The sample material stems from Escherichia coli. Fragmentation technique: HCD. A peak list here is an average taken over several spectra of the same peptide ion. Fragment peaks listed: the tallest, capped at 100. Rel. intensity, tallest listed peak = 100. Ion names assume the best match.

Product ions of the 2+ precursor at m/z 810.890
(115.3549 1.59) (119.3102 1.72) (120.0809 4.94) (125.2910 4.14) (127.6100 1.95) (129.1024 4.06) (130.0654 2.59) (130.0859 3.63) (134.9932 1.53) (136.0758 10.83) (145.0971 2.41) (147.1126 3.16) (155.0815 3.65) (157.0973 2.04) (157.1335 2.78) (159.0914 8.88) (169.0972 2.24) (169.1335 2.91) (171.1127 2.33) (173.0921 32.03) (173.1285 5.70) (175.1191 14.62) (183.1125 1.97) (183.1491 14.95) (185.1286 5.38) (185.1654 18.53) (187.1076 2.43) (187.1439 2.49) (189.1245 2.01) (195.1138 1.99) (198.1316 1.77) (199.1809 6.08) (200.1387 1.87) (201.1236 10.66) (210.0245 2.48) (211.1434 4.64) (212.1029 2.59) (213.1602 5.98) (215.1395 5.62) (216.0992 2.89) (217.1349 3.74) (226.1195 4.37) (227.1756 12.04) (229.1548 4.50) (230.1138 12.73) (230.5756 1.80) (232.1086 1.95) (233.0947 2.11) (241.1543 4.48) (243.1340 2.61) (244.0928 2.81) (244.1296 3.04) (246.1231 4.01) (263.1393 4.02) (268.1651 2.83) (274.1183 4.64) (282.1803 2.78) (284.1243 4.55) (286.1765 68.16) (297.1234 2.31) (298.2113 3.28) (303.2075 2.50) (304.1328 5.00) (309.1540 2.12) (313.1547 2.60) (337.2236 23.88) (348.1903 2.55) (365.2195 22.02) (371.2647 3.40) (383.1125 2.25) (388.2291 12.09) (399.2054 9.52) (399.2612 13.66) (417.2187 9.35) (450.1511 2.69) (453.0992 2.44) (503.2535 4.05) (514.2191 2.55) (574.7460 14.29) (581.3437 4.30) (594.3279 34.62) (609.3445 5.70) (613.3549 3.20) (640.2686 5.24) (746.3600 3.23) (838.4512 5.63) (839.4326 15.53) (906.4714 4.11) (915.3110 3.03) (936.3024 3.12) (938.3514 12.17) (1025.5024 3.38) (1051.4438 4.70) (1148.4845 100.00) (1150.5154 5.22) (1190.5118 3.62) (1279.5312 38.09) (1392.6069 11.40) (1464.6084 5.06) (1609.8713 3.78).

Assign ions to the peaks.
286.18: b3; 173.09: b2; 175.12: y1; 399.26: b4; 388.23: y3; 609.34: b6-H2O; 503.25: y4; 155.08: b2-H2O; 371.26: a4; 298.21: int. ALI; 268.17: b3-H2O; 145.10: a2

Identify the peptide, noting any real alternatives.
1. TALIMPIC(+31.99)NEDVNR (90%)
2. TALIM(+31.99)PICNEDVNR (5%)
Positional isomers that this scan does not fully resolve.

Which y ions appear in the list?
y1, y3 and y4.

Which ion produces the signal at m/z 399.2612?
The m/z 399.2612 peak is b4, meaning the first 4 residues (TALI), charge 1+.

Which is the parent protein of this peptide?
Glucans biosynthesis glucosyltransferase H (mdoH, P62517), residues 244 to 257.